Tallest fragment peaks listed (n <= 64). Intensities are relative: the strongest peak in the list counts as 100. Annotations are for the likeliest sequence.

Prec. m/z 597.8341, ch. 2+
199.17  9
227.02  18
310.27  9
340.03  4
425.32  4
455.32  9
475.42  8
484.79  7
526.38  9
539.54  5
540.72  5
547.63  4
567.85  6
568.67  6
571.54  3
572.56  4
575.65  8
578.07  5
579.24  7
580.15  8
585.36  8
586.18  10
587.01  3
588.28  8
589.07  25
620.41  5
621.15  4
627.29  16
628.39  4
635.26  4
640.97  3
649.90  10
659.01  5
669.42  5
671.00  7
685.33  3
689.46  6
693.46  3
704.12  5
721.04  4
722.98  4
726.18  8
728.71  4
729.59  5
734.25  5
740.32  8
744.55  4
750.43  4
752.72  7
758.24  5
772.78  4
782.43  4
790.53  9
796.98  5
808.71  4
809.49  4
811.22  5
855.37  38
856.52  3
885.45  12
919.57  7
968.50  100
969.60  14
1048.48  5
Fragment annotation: 968.50 = y8, 855.37 = y7, 589.07 = parent-H2O^2+, 227.02 = b2, 627.29 = y5, 969.60 = y8 iso1, 885.45 = b8, 199.17 = a2, 455.32 = b4, 526.38 = y4, 310.27 = y2, 740.32 = y6, 484.79 = y8^2+, 669.42 = b6, 1048.48 = b9, 425.32 = y3, 628.39 = y5 iso1, 856.52 = y7 iso1
Peptide: LLLDLTTDYK
Probability: 99%
Mods: none
Elemental formula: C55H91N11O18
Theoretical neutral mass: 1193.6544 Da
Precursor mass error: -0.6 ppm
Share of listed intensity explained: 54%
Backbone bonds with an ion: 8 of 9
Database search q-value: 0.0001
Observed mass: 1193.654 Da

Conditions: Organisms in this study: Bathymodiolus thermophilus and Bathymodiolus azoricus. Experimental condition: material: gill tissue. Cleavage enzyme: trypsin. Fragments were measured at unit resolution, so match them within 0.5 m/z.